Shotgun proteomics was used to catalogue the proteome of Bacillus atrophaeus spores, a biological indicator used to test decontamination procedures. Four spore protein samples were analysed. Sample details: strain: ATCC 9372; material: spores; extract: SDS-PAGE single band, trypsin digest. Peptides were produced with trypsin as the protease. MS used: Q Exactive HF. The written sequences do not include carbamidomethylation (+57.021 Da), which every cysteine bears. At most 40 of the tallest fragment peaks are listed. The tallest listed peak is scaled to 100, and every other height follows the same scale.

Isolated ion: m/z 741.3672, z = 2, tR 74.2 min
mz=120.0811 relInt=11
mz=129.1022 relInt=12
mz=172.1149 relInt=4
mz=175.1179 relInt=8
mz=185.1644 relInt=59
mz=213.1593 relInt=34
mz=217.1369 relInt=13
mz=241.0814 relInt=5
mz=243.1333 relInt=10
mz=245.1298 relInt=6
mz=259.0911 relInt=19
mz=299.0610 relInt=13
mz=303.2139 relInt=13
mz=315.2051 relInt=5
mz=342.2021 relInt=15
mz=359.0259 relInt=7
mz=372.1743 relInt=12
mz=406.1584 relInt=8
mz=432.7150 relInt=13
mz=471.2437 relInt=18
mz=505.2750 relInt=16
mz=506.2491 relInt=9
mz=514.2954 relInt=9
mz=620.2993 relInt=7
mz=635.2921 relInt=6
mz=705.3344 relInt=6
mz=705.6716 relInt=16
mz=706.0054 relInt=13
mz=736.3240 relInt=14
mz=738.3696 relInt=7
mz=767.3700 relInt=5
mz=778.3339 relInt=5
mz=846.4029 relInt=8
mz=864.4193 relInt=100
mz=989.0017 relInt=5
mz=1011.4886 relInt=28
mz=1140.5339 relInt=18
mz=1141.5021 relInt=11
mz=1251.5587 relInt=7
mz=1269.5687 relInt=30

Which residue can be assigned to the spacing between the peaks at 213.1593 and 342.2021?
The spacing comes out at 129.0428. That corresponds to glutamate (E), residue mass 129.0426.

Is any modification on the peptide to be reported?
No.

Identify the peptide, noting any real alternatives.
#1 VIEEFPFDSDRK | 99%

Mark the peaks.
imm. F at 120.08; y1-H2O at 129.10; a2 at 185.16; b2 at 213.16; int(EE-H2O) at 241.08; int(IE) at 243.13; int(FP) at 245.13; int(EE) at 259.09; y2 at 303.21; b3 at 342.20; int(IEE) at 372.17; int(EEF) at 406.16; y7++ at 432.72; b4 at 471.24; y4 at 505.28; y8++ at 506.25; y5 at 620.30; y10++ at 635.29; y6 at 767.37; y7-H2O at 846.40; y7 at 864.42; y8 at 1011.49; y9 at 1140.53; y10-H2O at 1251.56; y10 at 1269.57